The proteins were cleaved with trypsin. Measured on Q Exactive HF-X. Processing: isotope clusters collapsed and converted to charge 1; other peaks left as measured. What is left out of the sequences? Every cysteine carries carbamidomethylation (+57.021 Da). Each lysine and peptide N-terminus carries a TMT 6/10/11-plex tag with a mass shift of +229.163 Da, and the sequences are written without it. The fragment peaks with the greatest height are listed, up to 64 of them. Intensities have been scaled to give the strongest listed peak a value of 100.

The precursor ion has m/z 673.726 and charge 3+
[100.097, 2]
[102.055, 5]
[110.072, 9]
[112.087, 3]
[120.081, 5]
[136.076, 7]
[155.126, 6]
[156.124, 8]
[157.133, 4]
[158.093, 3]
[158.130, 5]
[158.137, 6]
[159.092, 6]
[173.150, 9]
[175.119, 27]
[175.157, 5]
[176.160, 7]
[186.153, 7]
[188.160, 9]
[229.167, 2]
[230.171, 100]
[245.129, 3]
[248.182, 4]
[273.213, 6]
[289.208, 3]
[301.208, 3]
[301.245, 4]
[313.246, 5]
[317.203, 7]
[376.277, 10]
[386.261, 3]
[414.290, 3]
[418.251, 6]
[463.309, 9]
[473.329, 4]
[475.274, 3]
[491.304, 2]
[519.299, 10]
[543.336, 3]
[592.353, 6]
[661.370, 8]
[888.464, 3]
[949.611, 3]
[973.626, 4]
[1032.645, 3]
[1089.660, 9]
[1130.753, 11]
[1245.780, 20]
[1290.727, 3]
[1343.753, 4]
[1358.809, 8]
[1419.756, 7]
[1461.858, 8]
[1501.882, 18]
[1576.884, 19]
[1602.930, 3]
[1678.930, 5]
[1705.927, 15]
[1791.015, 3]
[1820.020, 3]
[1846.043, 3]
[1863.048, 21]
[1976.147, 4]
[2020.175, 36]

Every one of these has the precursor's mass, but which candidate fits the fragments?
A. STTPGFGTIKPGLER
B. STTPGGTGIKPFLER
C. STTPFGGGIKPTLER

Final answer: B, STTPGGTGIKPFLER.

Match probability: 99%
Ions assigned:
- 175.12: y1 +R
- 661.37: y5
- 317.20: b1 +S
- 418.25: b2 +T
- 519.30: b3 +T
- 888.46: b8
- 1358.81: b10 +IK
- 1602.93: b12 +PF
- 158.09: y1-NH3
- 289.21: a1
- 491.30: a3
- 102.06: imm E
- 112.09: imm R-NH3
- 120.08: imm F
- 230.17: whole tag